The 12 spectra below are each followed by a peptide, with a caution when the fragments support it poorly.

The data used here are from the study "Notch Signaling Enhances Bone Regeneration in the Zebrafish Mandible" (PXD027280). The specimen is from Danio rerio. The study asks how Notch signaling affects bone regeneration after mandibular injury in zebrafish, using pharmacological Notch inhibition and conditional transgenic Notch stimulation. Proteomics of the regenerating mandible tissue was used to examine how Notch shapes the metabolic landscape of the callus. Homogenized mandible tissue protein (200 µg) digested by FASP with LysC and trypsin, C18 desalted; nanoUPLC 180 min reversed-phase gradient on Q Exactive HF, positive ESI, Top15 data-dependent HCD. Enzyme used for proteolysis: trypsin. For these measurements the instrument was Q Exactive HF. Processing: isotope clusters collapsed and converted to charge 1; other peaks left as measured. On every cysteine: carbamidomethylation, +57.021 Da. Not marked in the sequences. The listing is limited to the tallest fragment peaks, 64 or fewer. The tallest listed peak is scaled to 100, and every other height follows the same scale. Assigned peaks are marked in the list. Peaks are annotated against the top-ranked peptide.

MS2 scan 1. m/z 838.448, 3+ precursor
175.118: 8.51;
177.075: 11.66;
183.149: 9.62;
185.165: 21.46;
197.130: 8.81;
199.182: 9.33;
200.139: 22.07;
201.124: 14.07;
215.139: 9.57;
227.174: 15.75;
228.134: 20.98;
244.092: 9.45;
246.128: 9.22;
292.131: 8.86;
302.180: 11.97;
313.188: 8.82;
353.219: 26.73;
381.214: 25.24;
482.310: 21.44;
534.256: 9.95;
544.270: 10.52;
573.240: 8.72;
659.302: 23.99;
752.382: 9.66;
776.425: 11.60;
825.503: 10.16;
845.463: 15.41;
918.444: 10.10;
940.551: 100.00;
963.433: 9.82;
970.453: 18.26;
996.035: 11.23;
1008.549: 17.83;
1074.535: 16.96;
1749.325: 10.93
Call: not identified
Precursor neutral mass: 2512.322 Da

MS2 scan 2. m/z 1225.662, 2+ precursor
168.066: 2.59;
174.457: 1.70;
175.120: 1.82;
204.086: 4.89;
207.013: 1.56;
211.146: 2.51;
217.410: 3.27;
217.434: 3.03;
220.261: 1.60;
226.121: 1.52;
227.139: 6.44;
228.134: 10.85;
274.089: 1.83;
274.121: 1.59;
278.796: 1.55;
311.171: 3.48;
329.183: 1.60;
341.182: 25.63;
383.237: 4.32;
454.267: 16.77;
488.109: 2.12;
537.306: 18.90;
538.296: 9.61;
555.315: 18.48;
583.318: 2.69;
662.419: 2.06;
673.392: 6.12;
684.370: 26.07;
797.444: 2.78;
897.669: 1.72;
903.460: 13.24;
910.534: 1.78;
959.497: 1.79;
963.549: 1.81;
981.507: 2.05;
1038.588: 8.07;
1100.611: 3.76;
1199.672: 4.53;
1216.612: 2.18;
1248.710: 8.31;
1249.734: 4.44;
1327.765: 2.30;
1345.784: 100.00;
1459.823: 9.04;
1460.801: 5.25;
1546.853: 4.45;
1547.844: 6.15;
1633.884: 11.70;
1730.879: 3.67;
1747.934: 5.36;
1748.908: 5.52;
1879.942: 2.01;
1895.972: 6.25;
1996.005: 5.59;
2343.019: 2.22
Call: unassigned
Precursor neutral mass: 2449.309 Da

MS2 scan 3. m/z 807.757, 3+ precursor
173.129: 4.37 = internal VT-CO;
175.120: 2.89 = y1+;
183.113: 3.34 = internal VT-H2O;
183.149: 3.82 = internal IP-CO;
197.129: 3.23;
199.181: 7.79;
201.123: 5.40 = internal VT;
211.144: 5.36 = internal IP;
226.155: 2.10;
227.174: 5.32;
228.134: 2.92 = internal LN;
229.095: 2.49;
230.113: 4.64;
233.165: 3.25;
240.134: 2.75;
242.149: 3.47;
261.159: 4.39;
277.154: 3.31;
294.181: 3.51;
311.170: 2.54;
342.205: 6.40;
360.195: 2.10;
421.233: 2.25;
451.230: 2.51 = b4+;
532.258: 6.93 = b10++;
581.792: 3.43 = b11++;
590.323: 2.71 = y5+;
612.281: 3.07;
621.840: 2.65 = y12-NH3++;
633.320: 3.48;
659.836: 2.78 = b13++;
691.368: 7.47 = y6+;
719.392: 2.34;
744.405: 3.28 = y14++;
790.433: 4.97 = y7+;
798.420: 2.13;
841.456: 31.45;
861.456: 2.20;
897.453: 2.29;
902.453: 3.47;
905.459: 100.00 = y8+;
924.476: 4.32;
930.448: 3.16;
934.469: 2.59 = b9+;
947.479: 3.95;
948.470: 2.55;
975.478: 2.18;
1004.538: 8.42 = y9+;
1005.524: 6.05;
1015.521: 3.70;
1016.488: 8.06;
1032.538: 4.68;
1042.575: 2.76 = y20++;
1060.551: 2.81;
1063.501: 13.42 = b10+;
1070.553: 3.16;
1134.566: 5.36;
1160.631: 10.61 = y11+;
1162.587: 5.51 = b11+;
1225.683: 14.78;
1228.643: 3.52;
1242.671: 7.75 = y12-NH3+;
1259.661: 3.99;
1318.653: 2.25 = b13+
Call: EAHIPSVAEEVVGVVDVTTLNSR
Chance of being right: 0.98
PTMs: none
Explained intensity: 54%
Protein match: Major vault protein (mvp, Q6P3L0)
Precursor neutral mass: 2420.249 Da
Order not shown by the fragments: E1-H3, P5-E9, T19-S22

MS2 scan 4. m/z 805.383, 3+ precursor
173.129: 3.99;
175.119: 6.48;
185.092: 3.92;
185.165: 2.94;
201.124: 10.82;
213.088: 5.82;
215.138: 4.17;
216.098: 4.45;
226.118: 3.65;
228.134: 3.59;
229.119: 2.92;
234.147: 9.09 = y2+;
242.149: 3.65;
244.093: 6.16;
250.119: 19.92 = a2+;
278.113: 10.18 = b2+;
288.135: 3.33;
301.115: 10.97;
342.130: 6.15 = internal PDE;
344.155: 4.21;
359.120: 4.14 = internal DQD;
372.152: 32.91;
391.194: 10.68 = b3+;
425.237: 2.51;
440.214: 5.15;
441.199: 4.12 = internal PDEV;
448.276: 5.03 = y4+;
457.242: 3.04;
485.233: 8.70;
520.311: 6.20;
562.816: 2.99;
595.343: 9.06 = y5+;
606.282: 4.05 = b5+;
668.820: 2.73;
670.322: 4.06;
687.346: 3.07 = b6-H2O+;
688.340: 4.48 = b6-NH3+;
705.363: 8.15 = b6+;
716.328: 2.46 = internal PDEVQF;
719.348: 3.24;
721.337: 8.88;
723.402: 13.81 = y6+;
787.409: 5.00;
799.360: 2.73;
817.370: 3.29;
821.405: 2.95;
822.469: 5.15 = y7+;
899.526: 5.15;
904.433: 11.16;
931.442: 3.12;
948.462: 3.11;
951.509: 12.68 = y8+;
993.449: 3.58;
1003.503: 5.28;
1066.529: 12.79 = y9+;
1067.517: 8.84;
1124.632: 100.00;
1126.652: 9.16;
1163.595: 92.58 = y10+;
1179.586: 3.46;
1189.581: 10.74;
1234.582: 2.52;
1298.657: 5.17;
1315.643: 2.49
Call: NYLNTVDQDSTPDEVQFTISK
Chance of being right: 0.99
PTMs: none
Explained intensity: 40%
Protein match: Chondroitin sulfate proteoglycan 4 isoform X1 (cspg4, A0AC58IX25)
Precursor neutral mass: 2413.127 Da
Order not shown by the fragments: N1-Y2, N4-T5, D7-T11, T18-I19, S20-K21

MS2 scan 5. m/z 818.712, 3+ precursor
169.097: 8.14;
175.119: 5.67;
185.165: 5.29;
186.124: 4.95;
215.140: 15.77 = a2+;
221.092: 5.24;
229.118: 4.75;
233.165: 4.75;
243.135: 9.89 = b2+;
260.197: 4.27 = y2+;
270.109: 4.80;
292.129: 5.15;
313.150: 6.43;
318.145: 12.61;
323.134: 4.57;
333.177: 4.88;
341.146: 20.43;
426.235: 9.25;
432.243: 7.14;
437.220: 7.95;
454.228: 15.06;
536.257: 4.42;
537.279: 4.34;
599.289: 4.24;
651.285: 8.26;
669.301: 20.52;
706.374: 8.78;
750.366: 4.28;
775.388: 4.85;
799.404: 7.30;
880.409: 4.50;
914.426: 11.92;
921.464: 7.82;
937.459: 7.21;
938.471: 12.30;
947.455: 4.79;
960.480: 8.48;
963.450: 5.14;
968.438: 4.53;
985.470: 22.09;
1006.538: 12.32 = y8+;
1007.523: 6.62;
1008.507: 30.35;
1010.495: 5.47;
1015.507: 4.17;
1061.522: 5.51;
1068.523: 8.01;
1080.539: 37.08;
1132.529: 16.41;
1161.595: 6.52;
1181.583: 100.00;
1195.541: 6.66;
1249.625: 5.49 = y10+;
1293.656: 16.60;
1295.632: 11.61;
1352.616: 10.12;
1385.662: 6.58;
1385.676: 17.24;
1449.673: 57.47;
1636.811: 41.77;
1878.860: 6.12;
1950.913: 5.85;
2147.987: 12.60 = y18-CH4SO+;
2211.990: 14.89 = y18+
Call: IEDM[Oxidation]AM[Oxidation]MTHLNEPCVLYNLK
Chance of being right: 0.30
Close rivals: IEDM[Oxidation]AMM[Oxidation]THLNEPCVLYNLK (confidence 0.30); IEDMAM[Oxidation]M[Oxidation]THLNEPCVLYNLK (confidence 0.25)
The site of the modification is ambiguous.
Precursor neutral mass: 2453.114 Da

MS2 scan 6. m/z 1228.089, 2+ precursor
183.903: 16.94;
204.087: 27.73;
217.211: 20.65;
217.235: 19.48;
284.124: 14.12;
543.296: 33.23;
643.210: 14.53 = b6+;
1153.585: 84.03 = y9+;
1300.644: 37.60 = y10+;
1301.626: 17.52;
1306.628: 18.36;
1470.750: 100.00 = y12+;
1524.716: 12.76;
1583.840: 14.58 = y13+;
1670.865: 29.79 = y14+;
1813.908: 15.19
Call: EDDPGEAASLGLFPEFLESYLR
Chance of being right: 0.90
PTMs: none
Explained intensity: 59%
Protein match: Nuclear pore complex protein (nup107, Q5RGI2)
Precursor neutral mass: 2454.163 Da
Order not shown by the fragments: E1-E6, G11-L12, P14-R22

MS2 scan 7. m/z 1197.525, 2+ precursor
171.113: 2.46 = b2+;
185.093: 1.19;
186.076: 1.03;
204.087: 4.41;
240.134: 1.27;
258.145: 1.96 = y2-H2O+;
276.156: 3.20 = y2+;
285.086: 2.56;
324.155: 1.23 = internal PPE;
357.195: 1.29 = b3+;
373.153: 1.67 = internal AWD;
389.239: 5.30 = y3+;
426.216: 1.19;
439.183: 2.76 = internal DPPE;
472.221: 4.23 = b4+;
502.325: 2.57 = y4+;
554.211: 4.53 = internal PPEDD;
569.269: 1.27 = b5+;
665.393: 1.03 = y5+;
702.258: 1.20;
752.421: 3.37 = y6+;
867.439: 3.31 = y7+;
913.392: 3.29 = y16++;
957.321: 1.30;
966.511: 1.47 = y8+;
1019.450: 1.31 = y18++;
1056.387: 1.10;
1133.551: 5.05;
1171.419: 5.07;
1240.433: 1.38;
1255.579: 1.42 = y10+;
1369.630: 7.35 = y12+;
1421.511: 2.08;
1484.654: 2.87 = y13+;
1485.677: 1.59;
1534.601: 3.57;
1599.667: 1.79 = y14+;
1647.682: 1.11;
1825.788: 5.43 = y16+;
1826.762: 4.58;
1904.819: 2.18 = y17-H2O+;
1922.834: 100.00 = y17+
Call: VAWDPPEDDGGCEVDSYIIEK
Chance of being right: 0.99
PTMs: only the fixed ones
Explained intensity: 81%
Protein match: Titin isoform X1 (ttn.2, A0AC58GHF7)
Precursor neutral mass: 2393.035 Da
Order not shown by the fragments: V1-A2, P6-E7, C12-E13, E20-K21

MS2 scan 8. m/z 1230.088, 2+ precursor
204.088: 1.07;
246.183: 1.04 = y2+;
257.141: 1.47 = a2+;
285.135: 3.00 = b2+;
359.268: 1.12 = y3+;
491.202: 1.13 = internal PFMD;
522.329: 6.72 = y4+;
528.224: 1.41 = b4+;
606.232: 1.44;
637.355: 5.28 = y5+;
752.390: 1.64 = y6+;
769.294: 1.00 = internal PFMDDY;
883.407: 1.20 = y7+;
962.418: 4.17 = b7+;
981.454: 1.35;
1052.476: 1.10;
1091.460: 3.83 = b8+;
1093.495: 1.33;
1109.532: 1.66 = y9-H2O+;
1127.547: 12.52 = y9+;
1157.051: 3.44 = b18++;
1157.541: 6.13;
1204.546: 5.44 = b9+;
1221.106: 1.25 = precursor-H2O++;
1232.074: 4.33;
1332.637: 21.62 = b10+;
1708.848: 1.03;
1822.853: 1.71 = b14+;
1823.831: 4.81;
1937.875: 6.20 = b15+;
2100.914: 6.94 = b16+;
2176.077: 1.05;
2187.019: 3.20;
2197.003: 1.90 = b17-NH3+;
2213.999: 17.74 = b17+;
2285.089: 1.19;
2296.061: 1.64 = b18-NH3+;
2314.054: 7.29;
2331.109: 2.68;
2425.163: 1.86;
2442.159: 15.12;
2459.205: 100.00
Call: HFNEYRDELKPFMDDYLVK
Chance of being right: 0.99
PTMs: none
Explained intensity: 43%
Protein match: Apolipoprotein A-Ib (apoa1b, A0A0R4IKF0)
Precursor neutral mass: 2458.161 Da
Order not shown by the fragments: H1-F2, N3-E4, Y5-D7, P11-F12

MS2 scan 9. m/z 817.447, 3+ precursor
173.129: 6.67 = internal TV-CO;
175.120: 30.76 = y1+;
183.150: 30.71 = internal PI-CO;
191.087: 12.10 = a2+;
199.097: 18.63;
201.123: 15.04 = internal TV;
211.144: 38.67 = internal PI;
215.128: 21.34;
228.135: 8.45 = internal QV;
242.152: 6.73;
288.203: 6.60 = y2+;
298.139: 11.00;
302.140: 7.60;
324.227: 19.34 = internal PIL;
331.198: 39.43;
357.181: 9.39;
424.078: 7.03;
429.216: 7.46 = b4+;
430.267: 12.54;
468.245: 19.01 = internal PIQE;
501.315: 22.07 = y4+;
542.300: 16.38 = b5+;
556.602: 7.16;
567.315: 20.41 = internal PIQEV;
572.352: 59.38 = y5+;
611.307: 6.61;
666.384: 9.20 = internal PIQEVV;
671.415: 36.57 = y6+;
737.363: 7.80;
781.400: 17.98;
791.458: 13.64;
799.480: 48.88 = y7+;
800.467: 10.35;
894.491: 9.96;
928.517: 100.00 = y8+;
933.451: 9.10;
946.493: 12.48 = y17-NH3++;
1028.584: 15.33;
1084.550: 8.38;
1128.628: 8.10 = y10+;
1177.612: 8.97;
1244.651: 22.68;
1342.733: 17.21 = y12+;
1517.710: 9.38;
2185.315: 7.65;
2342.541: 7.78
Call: SMPILPIQEVVDTVEQVANVIR
Chance of being right: 0.99
PTMs: none
Explained intensity: 65%
Protein match: Uncharacterized protein si:dkey-250d21.1 (si:dkey-250d21.1, A0A8M1RR96)
Precursor neutral mass: 2449.319 Da
Order not shown by the fragments: S1-I4, P6-V10, V11-D12, T13-V14, N19-V20

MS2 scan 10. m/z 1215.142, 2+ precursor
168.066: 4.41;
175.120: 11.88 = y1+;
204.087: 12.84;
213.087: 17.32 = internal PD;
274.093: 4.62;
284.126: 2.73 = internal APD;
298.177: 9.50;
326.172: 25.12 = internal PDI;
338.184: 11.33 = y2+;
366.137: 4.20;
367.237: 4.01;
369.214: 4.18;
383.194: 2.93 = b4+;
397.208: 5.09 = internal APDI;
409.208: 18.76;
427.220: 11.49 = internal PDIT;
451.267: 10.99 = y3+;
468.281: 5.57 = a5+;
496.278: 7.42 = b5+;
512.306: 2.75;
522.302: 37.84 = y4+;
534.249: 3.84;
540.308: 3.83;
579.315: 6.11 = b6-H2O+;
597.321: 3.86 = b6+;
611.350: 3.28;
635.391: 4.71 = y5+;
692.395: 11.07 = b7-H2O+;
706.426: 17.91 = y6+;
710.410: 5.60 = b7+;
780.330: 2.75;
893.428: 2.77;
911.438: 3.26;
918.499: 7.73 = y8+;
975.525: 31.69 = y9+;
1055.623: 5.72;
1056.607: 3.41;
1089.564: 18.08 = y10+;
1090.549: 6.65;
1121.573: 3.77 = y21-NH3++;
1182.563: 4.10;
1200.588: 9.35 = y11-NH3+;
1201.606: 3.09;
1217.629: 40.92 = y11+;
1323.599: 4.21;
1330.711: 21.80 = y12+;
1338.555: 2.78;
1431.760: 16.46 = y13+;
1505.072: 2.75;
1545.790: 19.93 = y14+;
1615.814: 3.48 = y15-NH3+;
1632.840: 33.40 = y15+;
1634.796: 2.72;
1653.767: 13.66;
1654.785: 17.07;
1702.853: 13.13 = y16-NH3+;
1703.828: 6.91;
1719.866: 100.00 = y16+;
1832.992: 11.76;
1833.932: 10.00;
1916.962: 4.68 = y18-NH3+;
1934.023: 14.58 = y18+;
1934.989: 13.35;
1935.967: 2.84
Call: VAPDITISSNTIQNGPDAIALYR
Chance of being right: 0.99
PTMs: none
Explained intensity: 73%
Protein match: Uncharacterized protein si:ch211-183d21.1 (si:ch211-183d21.1, A0AC58ISJ4)
Precursor neutral mass: 2428.269 Da
Order not shown by the fragments: V1-D4, P16-D17

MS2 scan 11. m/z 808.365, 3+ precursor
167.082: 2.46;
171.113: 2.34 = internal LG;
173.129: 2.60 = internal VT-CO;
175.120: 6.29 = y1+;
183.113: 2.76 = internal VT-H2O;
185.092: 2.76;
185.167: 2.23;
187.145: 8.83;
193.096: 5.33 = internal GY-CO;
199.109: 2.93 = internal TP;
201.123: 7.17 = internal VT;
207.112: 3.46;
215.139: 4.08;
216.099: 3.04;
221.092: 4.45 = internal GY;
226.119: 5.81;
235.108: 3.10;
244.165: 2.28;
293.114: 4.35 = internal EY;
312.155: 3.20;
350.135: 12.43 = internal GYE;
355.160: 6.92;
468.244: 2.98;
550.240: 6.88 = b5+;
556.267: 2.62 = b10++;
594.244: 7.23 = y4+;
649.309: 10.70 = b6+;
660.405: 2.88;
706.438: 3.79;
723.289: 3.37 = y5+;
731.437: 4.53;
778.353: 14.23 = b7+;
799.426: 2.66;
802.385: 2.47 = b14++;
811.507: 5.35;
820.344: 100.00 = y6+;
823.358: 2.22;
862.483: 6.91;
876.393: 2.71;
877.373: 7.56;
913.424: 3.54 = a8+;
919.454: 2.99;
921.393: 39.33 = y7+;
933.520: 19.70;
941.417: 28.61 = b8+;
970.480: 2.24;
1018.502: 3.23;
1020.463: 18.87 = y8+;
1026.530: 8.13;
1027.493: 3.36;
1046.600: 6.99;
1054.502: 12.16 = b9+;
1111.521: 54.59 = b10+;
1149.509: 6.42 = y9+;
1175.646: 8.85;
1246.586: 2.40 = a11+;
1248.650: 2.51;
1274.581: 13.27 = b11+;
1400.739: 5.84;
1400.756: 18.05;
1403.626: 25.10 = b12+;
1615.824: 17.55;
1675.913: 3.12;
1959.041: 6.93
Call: [Gln->pyro-Glu]-QGPHFVEYLGYEVTPECCVR
Chance of being right: 0.99
PTMs: cyclisation to pyroglutamate on the N-terminus
Explained intensity: 67%
Protein match: Myomesin-1 (myom1b, A0A8M6Z7G3)
Precursor neutral mass: 2422.073 Da
Order not shown by the fragments: Q1-F5, C17-V19

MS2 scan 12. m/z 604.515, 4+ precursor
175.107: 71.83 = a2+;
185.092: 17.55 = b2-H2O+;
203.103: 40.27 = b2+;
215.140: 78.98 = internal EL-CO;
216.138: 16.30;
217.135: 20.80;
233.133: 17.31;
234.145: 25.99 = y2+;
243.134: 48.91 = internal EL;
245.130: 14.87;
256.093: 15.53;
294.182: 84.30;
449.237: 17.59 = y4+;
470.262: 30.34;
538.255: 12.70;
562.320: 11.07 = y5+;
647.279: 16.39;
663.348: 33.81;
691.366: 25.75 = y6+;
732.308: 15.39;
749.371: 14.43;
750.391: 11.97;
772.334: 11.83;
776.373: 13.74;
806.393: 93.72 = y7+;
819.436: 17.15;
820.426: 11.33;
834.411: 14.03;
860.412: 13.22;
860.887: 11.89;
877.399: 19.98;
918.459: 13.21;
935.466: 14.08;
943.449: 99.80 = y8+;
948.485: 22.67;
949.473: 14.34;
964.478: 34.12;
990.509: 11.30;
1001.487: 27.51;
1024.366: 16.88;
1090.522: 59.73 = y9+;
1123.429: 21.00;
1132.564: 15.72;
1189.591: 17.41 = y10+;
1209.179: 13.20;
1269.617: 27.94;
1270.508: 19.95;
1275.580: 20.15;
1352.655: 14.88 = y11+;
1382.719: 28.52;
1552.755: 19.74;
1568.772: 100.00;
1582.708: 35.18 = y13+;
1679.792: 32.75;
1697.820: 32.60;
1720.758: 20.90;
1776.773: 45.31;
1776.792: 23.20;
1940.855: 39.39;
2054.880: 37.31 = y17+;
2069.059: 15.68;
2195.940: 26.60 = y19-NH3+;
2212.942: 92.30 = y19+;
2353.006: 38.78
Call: TTGTDYGHDDYVFHDELSQSK
Chance of being right: 0.99
PTMs: none
Explained intensity: 43%
Protein match: Complement component C7 (c7a, A0A8N7UT40)
Precursor neutral mass: 2414.031 Da
Order not shown by the fragments: G3-T4, D5-H8, S18-Q19, S20-K21